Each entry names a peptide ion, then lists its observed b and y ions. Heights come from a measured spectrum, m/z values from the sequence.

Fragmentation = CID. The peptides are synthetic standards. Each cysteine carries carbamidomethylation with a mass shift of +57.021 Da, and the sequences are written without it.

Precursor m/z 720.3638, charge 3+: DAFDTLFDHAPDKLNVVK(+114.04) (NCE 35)
261.156 72 y1
334.140 10 b3
360.224 37 y2
407.761 1 y6++
449.167 13 b4
459.293 7 y3
465.274 1 y7++
513.801 11 y8++
531.730 3 b9++
549.319 3 y9++
550.214 19 b5
567.249 2 b10++
573.336 6 y4
615.775 2 b11++
617.849 13 y10++
663.298 23 b6
673.288 3 b12++
675.362 17 y11++
686.420 8 y5
737.336 2 b13++
748.896 44 y12++
793.878 8 b14++
805.438 27 y13++
810.367 9 b7
814.515 3 y6
850.899 19 b15++
855.962 96 y14++
900.434 31 b16++
913.476 62 y15++
925.394 6 b8
929.541 7 y7
949.968 100 b17++
987.010 79 y16++
1026.594 16 y8
1062.453 6 b9
1097.631 2 y9
1133.490 24 b10
1230.543 1 b11
1234.690 3 y10
1345.570 8 b12
1349.717 3 y11

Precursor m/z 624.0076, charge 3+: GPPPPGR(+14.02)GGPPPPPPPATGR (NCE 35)
252.134 3 b3
394.214 1 b9++
396.722 1 y8++
442.741 3 b10++
445.248 2 y9++
491.267 6 b11++
493.775 3 y10++
539.793 6 b12++
542.301 4 y11++
588.320 4 b13++
695.383 3 y7
761.418 8 y16++
787.421 2 b9
792.436 5 y8
809.944 57 y17++
858.471 100 y18++
884.474 1 b10
889.489 3 y9
986.542 1 y10

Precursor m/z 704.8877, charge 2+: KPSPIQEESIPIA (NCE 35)
300.192 36 y3
523.324 2 b5
555.295 2 b10++
603.822 9 b11++
651.382 8 b6
660.364 19 b12++
780.425 2 b7
909.468 2 b8
996.500 2 b9
1109.584 100 b10

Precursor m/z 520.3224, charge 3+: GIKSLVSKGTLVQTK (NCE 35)
171.113 5 b2
238.147 1 y4++
248.160 8 y2
294.689 4 y5++
299.208 11 b3
343.216 2 b7++
345.213 2 y6++
373.724 4 y7++
376.219 11 y3
386.240 12 b4
407.263 13 b8++
435.774 20 b9++
437.771 13 y8++
475.287 26 y4
481.287 33 y9++
486.298 19 b10++
499.324 33 b5
530.822 16 y10++
542.840 10 b11++
587.364 33 y11++
588.372 38 y5
592.374 18 b12++
598.392 48 b6
630.880 90 y12++
656.403 19 b13++
685.424 35 b7
689.419 33 y6
694.927 41 y13++
706.927 41 b14++
746.441 100 y7
751.469 6 y14++
813.519 15 b8
870.541 7 b9
874.536 6 y8
961.568 8 y9
971.588 2 b10
1060.636 1 y10

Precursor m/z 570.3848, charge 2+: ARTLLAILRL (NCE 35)
228.146 7 b2
288.203 1 y2
293.208 17 y5++
313.703 9 b6++
370.245 3 b7++
401.287 2 y3
406.292 8 y7++
426.787 6 b8++
442.277 2 b4
456.816 20 y8++
504.837 100 b9++
514.371 52 y4
534.866 10 y9++
555.361 8 b5
585.408 7 y5
626.398 5 b6
698.492 8 y6
739.482 11 b7
811.576 3 y7
852.567 8 b8
912.624 14 y8
1008.668 16 b9

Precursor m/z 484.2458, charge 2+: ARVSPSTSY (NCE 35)
182.081 100 y1
228.146 3 b2
269.113 60 y2
327.214 4 b3
370.161 9 y3
393.709 50 b8++
414.246 38 b4
448.727 4 y8++
457.193 15 y4
554.246 32 y5
598.331 14 b6
641.278 3 y6
699.378 80 b7
740.346 5 y7
786.410 92 b8